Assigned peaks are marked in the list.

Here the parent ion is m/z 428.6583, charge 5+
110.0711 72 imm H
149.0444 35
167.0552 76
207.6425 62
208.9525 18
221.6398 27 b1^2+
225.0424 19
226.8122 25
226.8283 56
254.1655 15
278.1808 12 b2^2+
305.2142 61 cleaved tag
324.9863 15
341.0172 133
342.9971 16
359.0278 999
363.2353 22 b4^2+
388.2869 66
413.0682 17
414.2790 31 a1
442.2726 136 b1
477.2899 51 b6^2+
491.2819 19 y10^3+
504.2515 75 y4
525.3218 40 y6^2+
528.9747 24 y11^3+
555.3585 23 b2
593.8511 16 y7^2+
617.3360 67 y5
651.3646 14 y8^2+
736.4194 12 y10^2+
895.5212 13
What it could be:
1. [+304.2071]-HILGLDHK[+304.2071]ISNQR (confidence 0.99)
Mods: a TMTpro tag on the N-terminus and a TMTpro tag on K8
Elemental formula: C82[13C]14H161N25[15N]4O25
Theoretical neutral mass: 2138.2570 Da
Bonds covered: 9 of 12
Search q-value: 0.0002
Precursor neutral mass: 2138.255 Da

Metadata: Proteolysis: trypsin. Spectrometer: Orbitrap Fusion Lumos.